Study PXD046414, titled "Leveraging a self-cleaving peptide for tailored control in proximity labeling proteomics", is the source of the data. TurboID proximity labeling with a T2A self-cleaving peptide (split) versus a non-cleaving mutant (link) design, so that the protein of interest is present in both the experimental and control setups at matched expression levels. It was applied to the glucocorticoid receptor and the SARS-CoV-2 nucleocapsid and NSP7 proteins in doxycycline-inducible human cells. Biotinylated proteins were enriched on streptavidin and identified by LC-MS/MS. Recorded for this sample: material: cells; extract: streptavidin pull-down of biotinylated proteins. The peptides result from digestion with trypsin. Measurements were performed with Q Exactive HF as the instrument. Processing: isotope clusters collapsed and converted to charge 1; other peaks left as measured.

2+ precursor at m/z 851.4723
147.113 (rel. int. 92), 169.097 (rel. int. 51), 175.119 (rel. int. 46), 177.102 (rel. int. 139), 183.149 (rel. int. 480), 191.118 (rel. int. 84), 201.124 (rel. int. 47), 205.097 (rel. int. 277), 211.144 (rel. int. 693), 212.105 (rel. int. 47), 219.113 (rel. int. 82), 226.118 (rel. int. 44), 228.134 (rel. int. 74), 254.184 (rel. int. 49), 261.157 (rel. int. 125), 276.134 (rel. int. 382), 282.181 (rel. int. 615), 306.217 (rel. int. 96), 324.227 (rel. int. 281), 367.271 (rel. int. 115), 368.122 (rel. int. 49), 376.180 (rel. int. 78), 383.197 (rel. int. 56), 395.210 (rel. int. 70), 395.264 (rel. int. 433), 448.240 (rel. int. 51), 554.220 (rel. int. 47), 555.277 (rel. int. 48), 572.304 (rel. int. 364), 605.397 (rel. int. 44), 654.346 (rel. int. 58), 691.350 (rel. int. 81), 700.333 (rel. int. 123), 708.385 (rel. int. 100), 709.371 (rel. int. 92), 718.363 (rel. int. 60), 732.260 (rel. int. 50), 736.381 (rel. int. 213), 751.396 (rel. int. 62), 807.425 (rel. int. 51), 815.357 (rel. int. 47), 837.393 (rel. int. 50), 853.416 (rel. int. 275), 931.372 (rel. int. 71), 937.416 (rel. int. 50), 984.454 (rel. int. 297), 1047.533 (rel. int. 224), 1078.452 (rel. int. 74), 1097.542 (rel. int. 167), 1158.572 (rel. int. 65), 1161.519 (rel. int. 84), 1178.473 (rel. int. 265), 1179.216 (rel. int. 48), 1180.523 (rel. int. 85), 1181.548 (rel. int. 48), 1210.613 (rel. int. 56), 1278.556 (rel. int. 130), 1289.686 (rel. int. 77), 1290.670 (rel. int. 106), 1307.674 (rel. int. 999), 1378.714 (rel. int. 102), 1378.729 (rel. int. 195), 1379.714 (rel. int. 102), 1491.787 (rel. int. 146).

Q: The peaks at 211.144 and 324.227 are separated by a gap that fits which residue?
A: That is a gap of 113.083, so it matches leucine or isoleucine (L/I) (residue mass 113.084).

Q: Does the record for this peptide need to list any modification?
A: None to report.

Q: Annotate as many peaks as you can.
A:
147.113: y1
261.157: y2
376.180: y3
572.304: y5
709.371: y6
853.416: y8
984.454: y9
1097.542: y10
1210.613: y11
1307.674: y12
654.346: y12++
1378.714: y13
1491.787: y14
211.144: b2
324.227: b3
395.264: b4
605.397: b6
555.277: y5-NH3
691.350: y6-H2O
306.217: b3-H2O
183.149: a2
367.271: a4
169.097: int(AP)
282.181: int(PIA)
1379.714: y13 M+1

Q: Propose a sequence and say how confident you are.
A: {"LPIAPLIMGSHPVDNK": "99%"}

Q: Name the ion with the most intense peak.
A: The peak at m/z 1307.674 is the ion y12, which here means the last 12 residues (PLIMGSHPVDNK), charge 1+.